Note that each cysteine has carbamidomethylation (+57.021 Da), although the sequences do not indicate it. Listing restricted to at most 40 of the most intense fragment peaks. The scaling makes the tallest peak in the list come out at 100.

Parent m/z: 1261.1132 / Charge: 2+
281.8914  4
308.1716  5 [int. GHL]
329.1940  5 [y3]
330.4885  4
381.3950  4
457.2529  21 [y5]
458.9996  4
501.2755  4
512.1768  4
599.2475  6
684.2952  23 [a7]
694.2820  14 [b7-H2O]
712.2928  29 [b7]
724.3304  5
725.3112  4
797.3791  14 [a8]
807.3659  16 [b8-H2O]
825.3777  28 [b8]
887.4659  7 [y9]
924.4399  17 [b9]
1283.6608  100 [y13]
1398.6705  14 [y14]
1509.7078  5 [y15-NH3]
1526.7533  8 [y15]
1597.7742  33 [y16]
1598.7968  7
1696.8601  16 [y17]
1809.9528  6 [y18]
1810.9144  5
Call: TVSDDGHLVAQDPAEVTTVEGAGPR - 90%
Modified residues: none; Chemical formula: C105H169N31O41; Theoretical neutral mass: 2520.2092 Da; Matched intensity: 88%; Measured neutral mass: 2520.212 Da; Peptide ends: one end was not made by the enzyme; Stretches of unproven order: T1-H7, P13-V16, T17-E20, G21-A22, G23-R25

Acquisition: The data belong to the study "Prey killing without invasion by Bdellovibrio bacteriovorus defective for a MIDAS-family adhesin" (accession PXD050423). The sample: organism: Escherichia coli prey with Bdellovibrio bacteriovorus predator; strain: B. bacteriovorus HD100 Δbd0875 on E. coli S17-1; material: empty bdelloplasts enriched by Percoll gradient; genotype: predator deletion of bd0875 (MIDAS adhesin). Protease: trypsin. Instrument = Q Exactive; fragmentation = HCD.